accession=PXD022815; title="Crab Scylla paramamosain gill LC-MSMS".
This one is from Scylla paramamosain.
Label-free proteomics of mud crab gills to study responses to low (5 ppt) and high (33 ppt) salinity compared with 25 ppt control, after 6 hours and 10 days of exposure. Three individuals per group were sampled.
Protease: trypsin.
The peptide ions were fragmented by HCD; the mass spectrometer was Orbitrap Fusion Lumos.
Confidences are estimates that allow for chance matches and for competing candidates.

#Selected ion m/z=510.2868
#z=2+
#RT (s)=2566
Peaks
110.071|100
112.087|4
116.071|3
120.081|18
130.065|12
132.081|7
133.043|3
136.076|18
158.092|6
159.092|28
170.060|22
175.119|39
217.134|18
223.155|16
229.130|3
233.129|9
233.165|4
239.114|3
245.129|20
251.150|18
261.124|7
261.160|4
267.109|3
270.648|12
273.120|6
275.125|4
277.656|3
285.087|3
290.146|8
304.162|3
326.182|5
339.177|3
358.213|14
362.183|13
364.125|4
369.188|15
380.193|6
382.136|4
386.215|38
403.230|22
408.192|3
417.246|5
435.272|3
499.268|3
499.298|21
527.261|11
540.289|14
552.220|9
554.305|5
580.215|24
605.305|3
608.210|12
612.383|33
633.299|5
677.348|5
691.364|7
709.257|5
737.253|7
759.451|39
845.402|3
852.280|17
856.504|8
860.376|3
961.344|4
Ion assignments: y1+ +R at 175.119, y4+ +PGG at 386.215, y5+ +L at 499.298, y6+ +L at 612.383, y7+ +F at 759.451, y8+ +P at 856.504, b2+ +YP at 261.124, b3+ +F at 408.192, y1-NH3+ at 158.092, y4-NH3+ at 369.188, a2+ at 233.129, a3+ at 380.193, PFL internal at 358.213, immonium R-NH3 at 112.087, immonium F at 120.081, immonium Y at 136.076
Candidate: YPFLLPGGR
Chance of being right: 99%
Modifications: none | Calculated monoisotopic mass: 1018.5600 Da | Share of listed intensity explained: 36% | Cleavages seen: 6 of 8 | From protein: Cubilin (O3P69_001286, A0AAW0URK2) | Location: 4129-4137 | Order not fixed by the main ion series: P6-G8